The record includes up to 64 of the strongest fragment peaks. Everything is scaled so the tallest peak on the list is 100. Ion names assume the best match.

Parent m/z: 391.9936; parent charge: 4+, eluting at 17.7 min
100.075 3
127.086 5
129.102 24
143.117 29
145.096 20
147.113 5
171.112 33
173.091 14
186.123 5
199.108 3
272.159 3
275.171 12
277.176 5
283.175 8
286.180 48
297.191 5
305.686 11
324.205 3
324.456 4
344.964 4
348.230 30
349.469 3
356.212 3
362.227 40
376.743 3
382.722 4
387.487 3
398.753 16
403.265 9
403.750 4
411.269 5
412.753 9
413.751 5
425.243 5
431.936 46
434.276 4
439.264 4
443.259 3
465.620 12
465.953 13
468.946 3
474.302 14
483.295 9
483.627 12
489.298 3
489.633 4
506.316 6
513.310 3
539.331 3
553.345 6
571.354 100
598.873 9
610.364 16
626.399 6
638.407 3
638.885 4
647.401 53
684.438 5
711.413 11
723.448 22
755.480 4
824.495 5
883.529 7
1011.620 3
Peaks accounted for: y1+ +K at 147.11; y3+ +GA at 275.17; y4+ +K at 403.27; y5+ +A at 474.30; y6+ +P at 571.35; y6++ at 286.18; y7+ +I at 684.44; y8+ +A at 755.48; y10+ +GA at 883.53; y11+ +K at 1011.62; y11++ at 506.32; y13++ +GK at 598.87; y14++ +P at 647.40; y14+++ at 431.94; y14++++ at 324.21; y15+++ +T at 465.62; y16+++ +A at 489.30; b2+ +VA at 171.11; b3+ +T at 272.16; y1-H2O+ at 129.10; y14-NH3++ at 638.89; a2+ at 143.12; p-H2O++++ at 387.49; internal-AT-CO at 145.10; internal-AT at 173.09; internal-GK at 186.12; internal-TP at 199.11; internal-PGK at 283.18; internal-PAK at 297.19; internal-PGKK at 411.27; internal-PGKKGA at 539.33; y14++++ 13C at 324.46; y15+++ 13C at 465.95; y16+++ 13C at 489.63
ID: VATPGKKGAAIPAKGAK
Chance of being right: 99%
Could also be: -
Formula: C70H125N21O19; Error: -0.5 ppm; Explained intensity: 67%; Bond coverage: 13 of 16; Protein match: Nucleolin (NCL, P19338)

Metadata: The analysed material came from Homo sapiens. How were the ions fragmented? By HCD.